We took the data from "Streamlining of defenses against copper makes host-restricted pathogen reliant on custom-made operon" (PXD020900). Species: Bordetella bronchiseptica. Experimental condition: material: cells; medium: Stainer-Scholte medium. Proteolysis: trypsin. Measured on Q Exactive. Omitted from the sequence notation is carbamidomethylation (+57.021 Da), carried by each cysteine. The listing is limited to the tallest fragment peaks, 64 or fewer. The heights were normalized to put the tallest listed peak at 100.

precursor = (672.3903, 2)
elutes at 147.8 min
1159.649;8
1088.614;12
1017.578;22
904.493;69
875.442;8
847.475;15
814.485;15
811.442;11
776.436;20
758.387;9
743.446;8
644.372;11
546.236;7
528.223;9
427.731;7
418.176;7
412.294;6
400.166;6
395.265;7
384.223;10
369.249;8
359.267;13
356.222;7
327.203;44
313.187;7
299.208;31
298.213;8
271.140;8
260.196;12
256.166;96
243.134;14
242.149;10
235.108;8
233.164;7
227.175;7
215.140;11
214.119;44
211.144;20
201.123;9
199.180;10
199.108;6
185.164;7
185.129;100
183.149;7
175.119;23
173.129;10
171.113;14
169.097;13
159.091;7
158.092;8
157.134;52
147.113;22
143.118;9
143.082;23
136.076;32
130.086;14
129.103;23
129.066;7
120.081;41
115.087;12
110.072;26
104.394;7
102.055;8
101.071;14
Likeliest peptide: IAAALGAGCTVVLK [high]
Mods: only the fixed ones
Elemental formula: C59H106N16O17S
Calculated mass: 1342.7643 Da
Mass error: +1.3 ppm
Intensity explained: 64%
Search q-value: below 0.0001
Protein: Aldehyde dehydrogenase (NAD) family protein (L490_4892, A0ABR4RFT1)
Position in protein: 161-174
Organism: Bordetella bronchiseptica
Interpreted peaks:
ion	m/z
y1	147.113
y2	260.196
y3	359.267
y7	776.436
y8	847.475
y9	904.493
y10	1017.578
y11	1088.614
y12	1159.649
b2	185.129
b3	256.166
b4	327.203
y1-H2O	129.103
y1-NH3	130.086
a2	157.134
a4	299.208
internal GA-CO	101.071
internal AA-CO	115.087
internal GA	129.066
internal AA	143.082
internal LG-CO	143.118
internal LG	171.113
internal TV-CO	173.129
internal TV	201.123
internal AAA	214.119
internal ALG	242.149
internal AALG	313.187
internal GCTV	418.176